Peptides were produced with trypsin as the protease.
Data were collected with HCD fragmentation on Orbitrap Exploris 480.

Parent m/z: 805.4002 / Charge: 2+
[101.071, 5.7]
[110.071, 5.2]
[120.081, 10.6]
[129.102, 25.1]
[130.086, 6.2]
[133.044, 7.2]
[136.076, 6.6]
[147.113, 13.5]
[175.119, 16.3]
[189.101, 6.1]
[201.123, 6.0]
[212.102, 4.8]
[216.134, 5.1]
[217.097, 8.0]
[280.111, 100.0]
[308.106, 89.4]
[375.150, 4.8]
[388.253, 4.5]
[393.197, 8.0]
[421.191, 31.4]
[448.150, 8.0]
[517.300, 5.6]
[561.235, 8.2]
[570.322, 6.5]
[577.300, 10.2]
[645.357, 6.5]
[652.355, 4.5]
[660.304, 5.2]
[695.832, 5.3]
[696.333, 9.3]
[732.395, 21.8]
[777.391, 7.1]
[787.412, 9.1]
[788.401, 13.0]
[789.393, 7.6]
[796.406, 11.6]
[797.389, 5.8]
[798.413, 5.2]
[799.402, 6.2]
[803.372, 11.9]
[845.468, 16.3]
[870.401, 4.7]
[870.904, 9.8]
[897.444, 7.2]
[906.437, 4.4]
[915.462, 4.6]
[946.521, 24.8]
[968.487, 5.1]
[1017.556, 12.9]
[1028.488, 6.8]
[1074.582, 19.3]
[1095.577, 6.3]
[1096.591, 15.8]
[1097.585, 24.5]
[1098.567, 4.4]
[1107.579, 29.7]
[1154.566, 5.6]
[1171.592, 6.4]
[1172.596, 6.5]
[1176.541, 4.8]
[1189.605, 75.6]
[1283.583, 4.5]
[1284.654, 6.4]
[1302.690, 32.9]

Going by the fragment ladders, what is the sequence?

The 2+ precursor ion, m/z 805.4002, has neutral mass 1608.786 Da.

y series, read from the C-terminus, beginning at water plus a proton (19.018):
y1 147.113: +128.095 = K
y3 388.253: +241.140 = a gap that could be L/I + Q
y4 517.300: +129.047 = E
y5 645.357: +128.057 = Q
y6 732.395: +87.038 = S
y7 845.468: +113.073 = L/I
y8 946.521: +101.053 = T
y9 1017.556: +71.035 = A
y10 1074.582: +57.026 = G
y11 1189.605: +115.023 = D
y12 1302.690: +113.085 = L/I
Gap from the last y ion to MH+: 307.10 = a gap that could be C(+57.02) + F

b ions read from the N-terminal end; the starting point is a proton (1.007):
b2 308.106: +307.099 = a gap that could be C(+57.02) + F
b3 421.191: +113.085 = L/I

Sequence with mass gaps: {307.099}LDGATLSQE{241.140}K. Leu and Ile weigh the same, so both are written L.

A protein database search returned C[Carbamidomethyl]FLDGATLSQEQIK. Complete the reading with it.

Gap 307.099 -> C[Carbamidomethyl]F (307.099)
Gap 241.140 -> QI (241.143)
Peptide mass: 1608.782 Da (calculated).

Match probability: 99%
Fragment assignments: 280.11 = a2; 308.11 = b2; 1189.61 = y11; 1302.69 = y12; 421.19 = b3; 129.10 = y1-H2O; 946.52 = y8; 732.40 = y6; 1074.58 = y10; 845.47 = y7; 147.11 = y1; 1017.56 = y9; 120.08 = imm(F); 393.20 = a3; 133.04 = a1; 1172.60 = y11-H2O isotope; 645.36 = y5; 1171.59 = y11-H2O; 130.09 = y1-NH3; 201.12 = internal LS; 101.07 = imm(Q); 517.30 = y4; 388.25 = y3